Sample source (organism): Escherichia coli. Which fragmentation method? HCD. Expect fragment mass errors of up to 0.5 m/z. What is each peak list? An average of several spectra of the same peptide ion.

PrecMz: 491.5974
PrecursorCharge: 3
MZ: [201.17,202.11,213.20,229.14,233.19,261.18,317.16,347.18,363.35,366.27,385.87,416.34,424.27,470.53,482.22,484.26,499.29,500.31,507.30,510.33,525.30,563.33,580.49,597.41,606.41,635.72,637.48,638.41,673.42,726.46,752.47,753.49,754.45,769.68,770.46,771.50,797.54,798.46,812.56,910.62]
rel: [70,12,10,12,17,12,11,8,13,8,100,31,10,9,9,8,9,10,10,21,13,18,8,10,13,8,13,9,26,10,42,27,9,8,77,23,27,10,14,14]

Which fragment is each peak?
317.16 [y3 +AAR], 416.34 [y4 +V], 563.33 [y5 +M[Oxidation]], 484.26 [b4], 597.41 [b5 +I], 726.46 [b6 +E], 797.54 [b7 +A], 910.62 [b8 +L], 798.46 [b7 M+1]

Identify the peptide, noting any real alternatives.
KPEEIEALM[Oxidation]VAAR [confident]

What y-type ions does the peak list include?
y3, y4 and y5.

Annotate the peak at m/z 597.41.
m/z 597.41: b5, the first 5 residues (KPEEI), charge 1+.

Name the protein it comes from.
Xaa-Pro aminopeptidase (pepP, P15034), residues 427 to 439.

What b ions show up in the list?
b4, b5, b6, b7 and b8.